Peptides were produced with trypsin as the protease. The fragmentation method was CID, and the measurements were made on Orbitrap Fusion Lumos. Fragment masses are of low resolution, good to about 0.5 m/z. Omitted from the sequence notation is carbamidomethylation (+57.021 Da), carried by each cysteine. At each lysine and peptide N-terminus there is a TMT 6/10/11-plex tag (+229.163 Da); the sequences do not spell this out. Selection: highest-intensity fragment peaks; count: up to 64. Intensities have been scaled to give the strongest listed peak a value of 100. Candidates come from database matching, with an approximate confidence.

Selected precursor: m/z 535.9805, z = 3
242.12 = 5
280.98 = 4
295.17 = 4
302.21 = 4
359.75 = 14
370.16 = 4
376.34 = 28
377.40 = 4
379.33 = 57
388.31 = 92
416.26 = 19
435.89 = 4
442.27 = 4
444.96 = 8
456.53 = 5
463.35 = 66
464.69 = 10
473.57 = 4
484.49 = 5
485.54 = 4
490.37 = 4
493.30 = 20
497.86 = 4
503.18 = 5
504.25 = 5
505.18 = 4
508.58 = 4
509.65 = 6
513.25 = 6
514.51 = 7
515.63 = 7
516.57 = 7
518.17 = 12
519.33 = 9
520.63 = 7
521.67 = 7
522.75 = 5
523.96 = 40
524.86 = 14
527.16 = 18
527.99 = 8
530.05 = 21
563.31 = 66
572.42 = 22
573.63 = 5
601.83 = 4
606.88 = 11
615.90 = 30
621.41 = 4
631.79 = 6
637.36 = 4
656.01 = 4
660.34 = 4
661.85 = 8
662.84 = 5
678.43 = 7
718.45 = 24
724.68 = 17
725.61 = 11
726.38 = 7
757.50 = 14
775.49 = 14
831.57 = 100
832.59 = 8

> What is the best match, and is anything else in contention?
VLEM[Oxidation]LPGSASK, confident

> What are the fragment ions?
ion	m/z
b4++	359.75
y1	376.34
y1 isotope	377.40
y6-H2O++	379.33
y6++	388.31
b5++	416.26
b2	442.27
y7++	444.96
y2	463.35
b6++	464.69
b7++	493.30
y8++	518.17
parent-H2O+++	530.05
b9-H2O++	563.31
b9++	572.42
b10-H2O++	606.88
b10++	615.90
y4	621.41
y5	678.43
b4	718.45
y6-H2O	757.50
y6	775.49
b5	831.57
b5 isotope	832.59

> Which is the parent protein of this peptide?
Rap guanine nucleotide exchange factor 1 (RAPGEF1, Q13905), residues 120 to 130.

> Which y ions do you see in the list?
y1, y2, y4, y5, y6, y7 and y8.

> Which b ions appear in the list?
b2, b4, b5, b6, b7, b9 and b10.

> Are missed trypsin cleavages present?
No missed sites.